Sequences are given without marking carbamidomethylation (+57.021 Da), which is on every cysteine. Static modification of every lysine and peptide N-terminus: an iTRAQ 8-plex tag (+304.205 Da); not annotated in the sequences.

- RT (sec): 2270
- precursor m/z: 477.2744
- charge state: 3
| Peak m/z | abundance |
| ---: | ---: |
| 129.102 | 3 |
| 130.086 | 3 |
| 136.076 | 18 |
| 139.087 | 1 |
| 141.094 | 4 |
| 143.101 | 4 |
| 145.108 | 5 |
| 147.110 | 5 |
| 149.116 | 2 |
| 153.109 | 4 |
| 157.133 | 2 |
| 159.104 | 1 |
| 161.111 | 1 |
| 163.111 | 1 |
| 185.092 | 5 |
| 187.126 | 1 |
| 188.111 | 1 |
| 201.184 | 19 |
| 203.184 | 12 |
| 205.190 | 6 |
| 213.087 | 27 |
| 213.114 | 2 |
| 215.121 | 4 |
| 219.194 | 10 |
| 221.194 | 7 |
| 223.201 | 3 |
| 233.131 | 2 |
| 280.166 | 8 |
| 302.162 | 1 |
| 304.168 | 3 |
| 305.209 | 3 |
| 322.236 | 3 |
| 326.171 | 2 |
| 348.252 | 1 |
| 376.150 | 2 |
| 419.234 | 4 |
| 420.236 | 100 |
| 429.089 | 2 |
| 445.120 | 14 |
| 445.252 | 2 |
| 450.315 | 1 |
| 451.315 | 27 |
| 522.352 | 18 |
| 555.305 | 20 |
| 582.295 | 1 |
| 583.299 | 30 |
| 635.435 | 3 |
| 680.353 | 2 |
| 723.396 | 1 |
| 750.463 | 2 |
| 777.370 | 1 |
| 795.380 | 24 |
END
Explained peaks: 420.24 is b1, 583.30 is b2, 451.32 is y1, 213.09 is internal PD, 795.38 is b4, 555.31 is a2, 522.35 is y2, 136.08 is immonium Y, 185.09 is internal PD-CO, 305.21 is tag ion, 635.44 is y3, 326.17 is internal PDL, 376.15 is internal YPD, 750.46 is y4, 680.35 is b3, 777.37 is b4-H2O
Candidate sequences:
* DYPDLAK (confidence 99%)
Modifications: only the fixed ones; Chemical formula: C51[13C]14H104N14[15N]2O19; Error: -4.2 ppm; Explained intensity: 66%; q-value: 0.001; Measured neutral mass: 1428.801 Da; Stretches of unproven order: none

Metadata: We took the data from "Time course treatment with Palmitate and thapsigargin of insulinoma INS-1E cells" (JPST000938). The sample comes from Rattus rattus. Conditions of this sample: material: INS-1E insulinoma cells; strain: INS-1E. Digestion of the proteins employed trypsin. Fragment spectra were generated by HCD and measured on LTQ Orbitrap Velos.